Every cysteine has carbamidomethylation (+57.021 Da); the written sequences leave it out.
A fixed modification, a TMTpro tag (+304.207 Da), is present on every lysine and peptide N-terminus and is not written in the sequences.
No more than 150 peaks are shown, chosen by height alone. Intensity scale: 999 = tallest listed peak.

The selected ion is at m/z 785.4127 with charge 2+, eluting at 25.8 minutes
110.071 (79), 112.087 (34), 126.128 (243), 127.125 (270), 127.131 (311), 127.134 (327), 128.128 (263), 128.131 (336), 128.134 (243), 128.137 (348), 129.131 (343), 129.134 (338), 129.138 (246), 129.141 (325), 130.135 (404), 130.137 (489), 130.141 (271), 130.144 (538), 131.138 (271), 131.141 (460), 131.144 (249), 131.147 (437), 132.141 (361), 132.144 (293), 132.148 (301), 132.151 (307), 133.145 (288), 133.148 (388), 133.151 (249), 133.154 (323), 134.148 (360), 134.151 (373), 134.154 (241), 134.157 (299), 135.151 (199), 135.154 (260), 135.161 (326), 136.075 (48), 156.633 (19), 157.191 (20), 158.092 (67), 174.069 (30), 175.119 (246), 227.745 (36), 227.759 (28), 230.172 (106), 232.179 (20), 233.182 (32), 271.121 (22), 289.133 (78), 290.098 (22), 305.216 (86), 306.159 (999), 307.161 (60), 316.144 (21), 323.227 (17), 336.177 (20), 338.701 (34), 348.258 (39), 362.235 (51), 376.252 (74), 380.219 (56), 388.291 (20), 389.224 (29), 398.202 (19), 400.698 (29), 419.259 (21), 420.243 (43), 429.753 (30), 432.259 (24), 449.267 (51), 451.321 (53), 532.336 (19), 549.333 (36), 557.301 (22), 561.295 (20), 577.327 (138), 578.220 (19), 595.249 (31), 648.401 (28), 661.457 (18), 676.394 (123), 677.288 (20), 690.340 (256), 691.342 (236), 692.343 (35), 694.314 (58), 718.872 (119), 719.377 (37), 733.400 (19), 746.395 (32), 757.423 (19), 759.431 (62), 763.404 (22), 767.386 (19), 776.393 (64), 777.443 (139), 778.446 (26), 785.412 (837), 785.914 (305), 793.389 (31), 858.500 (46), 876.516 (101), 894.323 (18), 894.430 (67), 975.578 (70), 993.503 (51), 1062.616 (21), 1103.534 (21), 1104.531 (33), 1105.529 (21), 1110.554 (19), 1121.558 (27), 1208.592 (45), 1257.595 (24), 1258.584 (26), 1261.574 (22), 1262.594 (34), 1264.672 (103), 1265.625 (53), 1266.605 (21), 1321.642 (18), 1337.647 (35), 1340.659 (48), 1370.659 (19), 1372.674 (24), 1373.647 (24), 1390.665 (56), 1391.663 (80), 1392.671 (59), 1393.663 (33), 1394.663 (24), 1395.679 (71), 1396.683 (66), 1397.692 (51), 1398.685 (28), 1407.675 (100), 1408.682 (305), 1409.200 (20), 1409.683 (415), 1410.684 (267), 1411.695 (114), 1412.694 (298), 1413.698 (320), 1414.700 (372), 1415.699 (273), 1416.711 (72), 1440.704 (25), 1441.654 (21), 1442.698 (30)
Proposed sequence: GSQVTVVSSDMR (prob. 0.99)
PTMs: only the fixed ones | Monoisotopic mass: 1568.8153 Da | Error: -2.8 ppm | Explained intensity: 74% | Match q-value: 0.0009 | Protein's organism: Homo sapiens | Measured neutral mass: 1568.811 Da | Specificity: one end was not made by the enzyme | Order not shown by the fragments: S9-D10
Peak assignments: 112.09 -> imm R-NH3; 126.13 -> tag reporter; 127.13 -> tag reporter; 127.13 -> tag reporter; 127.13 -> tag reporter; 128.13 -> tag reporter; 128.13 -> tag reporter; 128.13 -> tag reporter; 128.14 -> tag reporter; 129.13 -> tag reporter; 129.13 -> tag reporter; 129.14 -> tag reporter; 129.14 -> tag reporter; 130.14 -> tag reporter; 130.14 -> tag reporter; 130.14 -> tag reporter; 130.14 -> tag reporter; 131.14 -> tag reporter; 131.14 -> tag reporter; 131.14 -> tag reporter; 131.15 -> tag reporter; 132.14 -> tag reporter; 132.14 -> tag reporter; 132.15 -> tag reporter; 132.15 -> tag reporter; 133.15 -> tag reporter; 133.15 -> tag reporter; 133.15 -> tag reporter; 133.15 -> tag reporter; 134.15 -> tag reporter; 134.15 -> tag reporter; 134.15 -> tag reporter; 134.16 -> tag reporter; 135.15 -> tag reporter; 135.15 -> tag reporter; 135.16 -> tag reporter; 158.09 -> y1-NH3; 175.12 -> y1; 289.13 -> y2-NH3; 290.10 -> internal SSD; 305.22 -> cleaved tag; 306.16 -> y2; 307.16 -> y2 13C; 362.24 -> b1; 449.27 -> b2; 549.33 -> a3; 577.33 -> b3; 578.22 -> y5-NH3; 595.25 -> y5; 648.40 -> a4; 676.39 -> b4; 677.29 -> y6-NH3; 694.31 -> y6; 759.43 -> b5-H2O; 777.44 -> b5; 778.45 -> b5 13C; 785.41 -> parent^2; 785.91 -> parent^2 13C; 793.39 -> y7; 858.50 -> b6-H2O; 876.52 -> b6; 894.43 -> y8; 975.58 -> b7; 993.50 -> y9; 1062.62 -> b8; 1104.53 -> y10-NH3; 1105.53 -> y10-NH3 13C; 1121.56 -> y10; 1208.59 -> y11; 1264.67 -> b10

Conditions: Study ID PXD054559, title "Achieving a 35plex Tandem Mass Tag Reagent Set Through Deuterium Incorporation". Sample source (organism): Homo sapiens. The sample: material: cells. The protease used was trypsin. Ion dissociation was performed by HCD.